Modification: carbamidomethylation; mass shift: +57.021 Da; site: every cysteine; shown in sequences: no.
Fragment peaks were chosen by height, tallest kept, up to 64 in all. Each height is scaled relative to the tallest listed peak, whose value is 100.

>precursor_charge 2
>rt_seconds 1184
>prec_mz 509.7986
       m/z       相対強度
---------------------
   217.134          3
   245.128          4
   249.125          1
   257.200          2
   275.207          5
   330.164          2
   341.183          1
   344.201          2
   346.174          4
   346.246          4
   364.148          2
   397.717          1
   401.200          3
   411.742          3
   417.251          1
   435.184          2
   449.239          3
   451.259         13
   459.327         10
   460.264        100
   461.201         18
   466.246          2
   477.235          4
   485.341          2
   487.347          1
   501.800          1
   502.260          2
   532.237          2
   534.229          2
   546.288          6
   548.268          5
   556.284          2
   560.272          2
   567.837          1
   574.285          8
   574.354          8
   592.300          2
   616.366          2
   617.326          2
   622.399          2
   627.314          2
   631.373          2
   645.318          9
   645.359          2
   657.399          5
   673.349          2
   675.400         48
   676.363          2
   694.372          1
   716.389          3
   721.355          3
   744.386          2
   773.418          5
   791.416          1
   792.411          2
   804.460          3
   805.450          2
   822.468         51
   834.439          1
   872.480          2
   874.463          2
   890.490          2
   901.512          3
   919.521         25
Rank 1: VPFTDIAKK - 99%
Precursor error: -3.2 ppm
Share of listed intensity explained: 84%
Cleavages seen: 8 of 8
Protein match: AsnC family transcriptional regulator (asnC_4, A0A1G5FPL7)
Residues: 23-31
Order not shown by the fragments: none
Ions assigned:
- int(PF-CO), 217.13
- int(PF), 245.13
- int(FT), 249.13
- y2, 275.21
- int(TDI), 330.16
- b3, 344.20
- int(PFT), 346.17
- y3, 346.25
- int(FTD), 364.15
- int(TDIA), 401.20
- y7++, 411.74
- y8-H2O++, 451.26
- y4, 459.33
- y8++, 460.26
- int(PFTD), 461.20
- int(FTDI), 477.24
- b5, 560.27
- int(PFTDI), 574.29
- y5, 574.35
- int(PFTDIA), 645.32
- a6, 645.36
- y6-H2O, 657.40
- b6, 673.35
- y6, 675.40
- a7, 716.39
- b7, 744.39
- y7-H2O, 804.46
- y7-NH3, 805.45
- y7, 822.47
- b8, 872.48
- y8-H2O, 901.51
- y8, 919.52

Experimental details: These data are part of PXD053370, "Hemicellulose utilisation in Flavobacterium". This sample is of Flavobacterium sp. F52 origin. The sample: strain: DSM2064 (UW101); material: whole cells; medium: minimal A medium with glucose. The protein sample was treated with trypsin for digestion. Spectra from Orbitrap Fusion.